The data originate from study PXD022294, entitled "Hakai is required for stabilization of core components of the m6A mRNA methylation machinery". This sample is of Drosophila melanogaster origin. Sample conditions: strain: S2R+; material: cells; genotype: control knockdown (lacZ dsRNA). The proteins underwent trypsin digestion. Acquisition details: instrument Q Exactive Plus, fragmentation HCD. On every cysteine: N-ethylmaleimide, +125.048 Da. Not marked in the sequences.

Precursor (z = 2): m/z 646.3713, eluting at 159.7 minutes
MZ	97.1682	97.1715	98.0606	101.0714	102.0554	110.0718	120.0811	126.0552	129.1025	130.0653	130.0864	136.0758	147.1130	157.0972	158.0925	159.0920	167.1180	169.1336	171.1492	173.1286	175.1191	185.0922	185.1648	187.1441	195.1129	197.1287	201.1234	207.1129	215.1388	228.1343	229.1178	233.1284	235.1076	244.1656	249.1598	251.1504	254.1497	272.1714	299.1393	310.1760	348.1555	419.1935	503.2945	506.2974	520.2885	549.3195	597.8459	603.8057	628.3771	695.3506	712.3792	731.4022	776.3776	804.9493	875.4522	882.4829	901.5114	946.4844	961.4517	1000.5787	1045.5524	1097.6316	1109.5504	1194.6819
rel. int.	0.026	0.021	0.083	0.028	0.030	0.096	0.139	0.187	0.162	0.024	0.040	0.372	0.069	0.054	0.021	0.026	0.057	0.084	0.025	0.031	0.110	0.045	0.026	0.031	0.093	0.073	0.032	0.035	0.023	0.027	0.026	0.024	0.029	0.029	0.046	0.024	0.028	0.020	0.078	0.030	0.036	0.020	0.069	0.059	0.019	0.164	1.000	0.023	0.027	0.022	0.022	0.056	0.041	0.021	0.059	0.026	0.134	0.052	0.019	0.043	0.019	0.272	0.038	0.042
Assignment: PPPVGILDQLSR
Probability correct: 99%
Not ruled out: none close
Mods: none
Mass error: -1.2 ppm
Organism: Drosophila melanogaster
Termini: one end was not made by the enzyme
Order not shown by the fragments: G5-I6, L7-D8, Q9-S11
What each peak is: 101.0714 [Imm-Q], 129.1025 [internal VG-CO], 157.0972 [internal VG], 158.0925 [y1-NH3], 167.1180 [a2], 169.1336 [internal PV-CO], 173.1286 [internal LS-CO], 175.1191 [y1], 195.1129 [b2], 197.1287 [internal PV], 201.1234 [internal LS], 229.1178 [internal LD], 254.1497 [internal PVG], 503.2945 [y4], 549.3195 [y10^2+], 597.8459 [y11^2+], 731.4022 [y6], 901.5114 [y8], 1000.5787 [y9], 1097.6316 [y10], 1194.6819 [y11]